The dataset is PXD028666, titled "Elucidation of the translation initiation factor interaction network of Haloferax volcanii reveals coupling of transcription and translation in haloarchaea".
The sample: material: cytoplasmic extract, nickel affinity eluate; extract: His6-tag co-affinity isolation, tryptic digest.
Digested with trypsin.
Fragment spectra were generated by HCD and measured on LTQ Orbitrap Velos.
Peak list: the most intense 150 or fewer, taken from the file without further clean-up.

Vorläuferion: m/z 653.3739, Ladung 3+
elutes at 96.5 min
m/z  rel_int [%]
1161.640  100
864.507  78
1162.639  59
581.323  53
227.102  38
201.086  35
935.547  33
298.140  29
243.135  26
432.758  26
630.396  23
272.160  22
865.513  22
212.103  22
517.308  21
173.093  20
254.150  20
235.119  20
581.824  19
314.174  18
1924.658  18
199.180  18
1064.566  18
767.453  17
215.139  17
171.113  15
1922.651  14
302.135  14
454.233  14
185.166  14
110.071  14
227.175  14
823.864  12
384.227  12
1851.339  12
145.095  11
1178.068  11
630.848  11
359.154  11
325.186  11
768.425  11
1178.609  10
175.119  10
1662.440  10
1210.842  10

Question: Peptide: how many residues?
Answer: Length: 19 residues.

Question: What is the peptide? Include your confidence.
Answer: LGTAEIIVPEAPHLTGLAR (prob. 0.99)

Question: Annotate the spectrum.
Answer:
| m/z | ion |
|---|---|
| 110.07 | imm H |
| 171.11 | b(2) |
| 173.09 | int TA |
| 175.12 | y(1) |
| 199.18 | int II-CO |
| 201.09 | int AE |
| 215.14 | int LT |
| 227.10 | int PE |
| 227.18 | int II |
| 235.12 | int PH |
| 243.14 | int EI |
| 254.15 | b(3)-H2O |
| 272.16 | b(3) |
| 298.14 | int PEA |
| 302.14 | int TAE |
| 314.17 | int AEI |
| 325.19 | b(4)-H2O |
| 359.15 | int GTAE |
| 384.23 | y(7)^2 |
| 432.76 | y(8)^2 |
| 454.23 | b(5)-H2O |
| 517.31 | y(5) |
| 581.32 | y(11)^2 |
| 581.82 | y(11)^2 M+1 |
| 630.40 | y(6) |
| 630.85 | y(12)^2 |
| 767.45 | y(7) |
| 864.51 | y(8) |
| 865.51 | y(8) M+1 |
| 935.55 | y(9) |
| 1064.57 | y(10) |
| 1161.64 | y(11) |
| 1162.64 | y(11) M+1 |